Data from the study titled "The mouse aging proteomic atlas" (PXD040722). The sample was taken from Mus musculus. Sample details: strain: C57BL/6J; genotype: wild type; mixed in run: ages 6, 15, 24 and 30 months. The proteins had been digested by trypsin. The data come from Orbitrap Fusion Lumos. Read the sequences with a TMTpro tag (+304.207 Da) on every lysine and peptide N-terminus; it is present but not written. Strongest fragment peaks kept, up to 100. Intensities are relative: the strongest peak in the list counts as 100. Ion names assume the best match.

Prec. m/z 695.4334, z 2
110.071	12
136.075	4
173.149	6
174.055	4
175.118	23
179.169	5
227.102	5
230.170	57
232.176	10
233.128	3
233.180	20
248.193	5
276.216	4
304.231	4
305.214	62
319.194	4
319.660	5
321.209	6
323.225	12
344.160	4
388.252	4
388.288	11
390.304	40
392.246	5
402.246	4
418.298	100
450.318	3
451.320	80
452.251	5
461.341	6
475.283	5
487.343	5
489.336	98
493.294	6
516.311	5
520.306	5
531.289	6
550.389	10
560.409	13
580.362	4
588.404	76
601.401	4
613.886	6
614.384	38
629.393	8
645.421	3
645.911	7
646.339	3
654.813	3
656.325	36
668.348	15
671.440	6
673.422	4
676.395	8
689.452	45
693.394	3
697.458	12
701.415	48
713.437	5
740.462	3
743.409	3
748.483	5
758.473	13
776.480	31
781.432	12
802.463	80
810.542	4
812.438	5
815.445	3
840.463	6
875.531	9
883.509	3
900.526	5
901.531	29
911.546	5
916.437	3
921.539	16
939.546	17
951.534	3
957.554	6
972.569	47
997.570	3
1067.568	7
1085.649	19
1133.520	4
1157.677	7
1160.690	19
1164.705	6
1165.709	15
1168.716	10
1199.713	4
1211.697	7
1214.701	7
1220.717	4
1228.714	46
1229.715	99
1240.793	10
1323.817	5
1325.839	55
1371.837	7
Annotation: 451.320: y1, 614.384: y2, 701.415: y3, 802.463: y4, 901.531: y5, 972.569: y6, 418.298: b1, 489.336: b2, 588.404: b3, 689.452: b4, 776.480: b5, 939.546: b6, 671.440: b4-H2O, 758.473: b5-H2O, 921.539: b6-H2O, 390.304: a1, 461.341: a2, 560.409: a3, 911.546: a6, 136.075: imm(Y), 305.214: whole tag
First choice: LAVTSYK
Match confidence: 99%
PTMs: only the fixed ones | Share of listed intensity explained: 52% | Cleavages seen: 6 of 6 | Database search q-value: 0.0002 | From protein: Kinesin family member 13B (Kif13b, A0A286YCV9) | Species: Mus musculus | Neutral mass: 1388.852 Da